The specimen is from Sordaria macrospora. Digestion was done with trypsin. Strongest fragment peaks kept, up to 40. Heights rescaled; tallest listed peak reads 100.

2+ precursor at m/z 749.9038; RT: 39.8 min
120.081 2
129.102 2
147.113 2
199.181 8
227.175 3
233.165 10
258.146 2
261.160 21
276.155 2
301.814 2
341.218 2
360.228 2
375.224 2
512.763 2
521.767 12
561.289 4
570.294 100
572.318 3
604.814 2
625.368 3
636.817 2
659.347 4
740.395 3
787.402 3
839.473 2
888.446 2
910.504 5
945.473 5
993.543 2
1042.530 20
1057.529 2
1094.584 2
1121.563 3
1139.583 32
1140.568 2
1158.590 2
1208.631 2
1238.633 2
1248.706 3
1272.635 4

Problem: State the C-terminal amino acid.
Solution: Lysine (K)

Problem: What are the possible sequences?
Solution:
- LINTM(+15.99)AVDHLVEK (very high)

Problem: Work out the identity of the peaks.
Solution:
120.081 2 none
129.102 2 y_1-H2O
147.113 2 y_1
199.181 8 a_2
227.175 3 b_2
233.165 10 none
258.146 2 y_2-H2O
261.160 21 none
276.155 2 y_2
301.814 2 none
341.218 2 b_3
360.228 2 none
375.224 2 y_3
512.763 2 none
521.767 12 none
561.289 4 none
570.294 100 none
572.318 3 none
604.814 2 y_11-CH4SO++
625.368 3 y_5
636.817 2 y_11++
659.347 4 none
740.395 3 y_6
787.402 3 none
839.473 2 y_7
888.446 2 none
910.504 5 y_8
945.473 5 none
993.543 2 y_9-CH4SO
1042.530 20 none
1057.529 2 y_9
1094.584 2 y_10-CH4SO
1121.563 3 none
1139.583 32 none
1140.568 2 y_10-H2O
1158.590 2 y_10
1208.631 2 y_11-CH4SO
1238.633 2 none
1248.706 3 none
1272.635 4 y_11
Probably co-isolated: IFVPPGTQSPAQTR (2+), giving 261.160 (b_2); 360.228 (b_3); 572.318 (y_5); 659.347 (y_6); 787.402 (y_7); 945.473 (y_9); 1042.530 (y_10); 1139.583 (y_11)